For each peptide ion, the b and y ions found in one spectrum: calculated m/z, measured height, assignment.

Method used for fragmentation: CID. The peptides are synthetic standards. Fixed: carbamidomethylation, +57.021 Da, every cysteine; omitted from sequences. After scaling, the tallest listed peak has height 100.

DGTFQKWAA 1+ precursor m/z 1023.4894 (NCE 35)
• picco 475.266: 9 <y4>
• picco 549.230: 14 <b5>
• picco 603.325: 4 <y5>
• picco 677.325: 19 <b6>
• picco 750.393: 3 <y6>
• picco 851.441: 2 <y7>
• picco 863.405: 100 <b7>
• picco 908.462: 43 <y8>
• picco 934.442: 93 <b8>

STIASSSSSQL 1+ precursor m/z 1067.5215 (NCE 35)
• picco 373.208: 4 <b4>
• picco 434.225: 6 <y4>
• picco 460.240: 8 <b5>
• picco 521.257: 10 <y5>
• picco 547.272: 8 <b6>
• picco 608.289: 24 <y6>
• picco 634.304: 15 <b7>
• picco 695.321: 41 <y7>
• picco 721.336: 18 <b8>
• picco 766.358: 41 <y8>
• picco 808.368: 23 <b9>
• picco 879.442: 15 <y9>
• picco 936.427: 100 <b10>

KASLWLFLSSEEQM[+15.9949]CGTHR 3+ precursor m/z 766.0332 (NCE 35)
• picco 235.627: 2 <y4 2+>
• picco 312.178: 13 <y2>
• picco 315.642: 9 <y5 2+>
• picco 350.213: 4 <b6 2+>
• picco 389.160: 9 <y6 2+>
• picco 400.255: 13 <b4>
• picco 413.226: 9 <y3>
• picco 423.747: 4 <b7 2+>
• picco 453.189: 4 <y7 2+>
• picco 470.247: 20 <y4>
• picco 480.289: 9 <b8 2+>
• picco 517.711: 13 <y8 2+>
• picco 523.805: 18 <b9 2+>
• picco 567.321: 4 <b10 2+>
• picco 582.232: 11 <y9 2+>
• picco 586.335: 24 <b5>
• picco 625.748: 16 <y10 2+>
• picco 630.278: 44 <y5>
• picco 631.843: 9 <b11 2+>
• picco 669.264: 27 <y11 2+>
• picco 696.364: 20 <b12 2+>
• picco 699.419: 29 <b6>
• picco 725.806: 20 <y12 2+>
• picco 760.393: 4 <b13 2+>
• picco 777.313: 16 <y6>
• picco 799.340: 49 <y13 2+>
• picco 833.911: 9 <b14 2+>
• picco 846.487: 36 <b7>
• picco 855.882: 47 <y14 2+>
• picco 905.372: 16 <y7>
• picco 913.926: 4 <b15 2+>
• picco 942.437: 16 <b16 2+>
• picco 948.922: 60 <y15 2+>
• picco 959.571: 29 <b8>
• picco 992.961: 18 <b17 2+>
• picco 1005.464: 18 <y16 2+>
• picco 1034.414: 31 <y8>
• picco 1046.603: 13 <b9>
• picco 1048.980: 67 <y17 2+>
• picco 1061.490: 38 <b18 2+>
• picco 1084.499: 100 <y18 2+>
• picco 1163.457: 11 <y9>
• picco 1250.489: 7 <y10>
• picco 1262.678: 9 <b11>
• picco 1337.521: 4 <y11>
• picco 1391.721: 7 <b12>
• picco 1450.605: 7 <y12>

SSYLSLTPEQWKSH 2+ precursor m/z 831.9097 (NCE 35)
• picco 243.109: 1 <y2>
• picco 338.135: 4 <b3>
• picco 371.204: 4 <y3>
• picco 451.219: 3 <b4>
• picco 456.222: 3 <y7 2+>
• picco 506.746: 2 <y8 2+>
• picco 538.251: 4 <b5>
• picco 557.283: 8 <y4>
• picco 563.288: 1 <y9 2+>
• picco 606.804: 8 <y10 2+>
• picco 651.335: 5 <b6>
• picco 663.346: 11 <y11 2+>
• picco 685.342: 6 <y5>
• picco 710.859: 2 <b12 2+>
• picco 744.878: 7 <y12 2+>
• picco 752.383: 9 <b7>
• picco 754.375: 1 <b13 2+>
• picco 788.394: 4 <y13 2+>
• picco 814.384: 16 <y6>
• picco 911.437: 100 <y7>
• picco 978.478: 2 <b9>
• picco 1012.485: 56 <y8>
• picco 1106.536: 2 <b10>
• picco 1125.569: 16 <y9>
• picco 1212.601: 29 <y10>
• picco 1292.616: 4 <b11>
• picco 1325.685: 3 <y11>
• picco 1420.711: 2 <b12>
• picco 1507.743: 7 <b13>

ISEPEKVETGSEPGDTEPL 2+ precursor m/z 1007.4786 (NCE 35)
• picco 358.197: 1 <y3>
• picco 556.261: 3 <b5>
• picco 574.272: 1 <y5>
• picco 684.356: 6 <b6>
• picco 692.336: 1 <b13 2+>
• picco 728.346: 89 <y7>
• picco 729.852: 2 <y14 2+>
• picco 778.360: 2 <b15 2+>
• picco 783.425: 14 <b7>
• picco 794.373: 1 <y15 2+>
• picco 828.884: 3 <b16 2+>
• picco 842.899: 24 <y16 2+>
• picco 857.389: 14 <y8>
• picco 893.405: 43 <b17 2+>
• picco 907.421: 3 <y17 2+>
• picco 912.467: 24 <b8>
• picco 941.931: 20 <b18 2+>
• picco 944.421: 5 <y9>
• picco 950.937: 2 <y18 2+>
• picco 1013.515: 2 <b9>
• picco 1070.536: 6 <b10>
• picco 1102.490: 24 <y11>
• picco 1157.568: 20 <b11>
• picco 1231.532: 12 <y12>
• picco 1286.611: 100 <b12>
• picco 1330.601: 4 <y13>
• picco 1383.664: 2 <b13>
• picco 1440.685: 3 <b14>
• picco 1458.696: 4 <y14>
• picco 1555.712: 9 <b15>
• picco 1656.760: 5 <b16>
• picco 1785.802: 47 <b17>

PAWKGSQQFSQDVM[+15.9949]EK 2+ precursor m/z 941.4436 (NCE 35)
• picco 355.176: 21 <b3>
• picco 423.191: 50 <y3>
• picco 483.271: 29 <b4>
• picco 522.259: 57 <y4>
• picco 627.325: 7 <b6>
• picco 637.286: 14 <y5>
• picco 730.352: 7 <b13 2+>
• picco 755.383: 29 <b7>
• picco 764.359: 36 <y13 2+>
• picco 803.870: 7 <b14 2+>
• picco 852.377: 57 <y7>
• picco 857.399: 71 <y14 2+>
• picco 868.391: 29 <b15 2+>
• picco 883.442: 36 <b8>
• picco 892.917: 21 <y15 2+>
• picco 999.445: 36 <y8>
• picco 1030.510: 36 <b9>
• picco 1127.504: 14 <y9>
• picco 1245.601: 21 <b11>
• picco 1255.562: 14 <y10>
• picco 1342.594: 21 <y11>
• picco 1360.628: 79 <b12>
• picco 1399.616: 100 <y12>
• picco 1459.696: 29 <b13>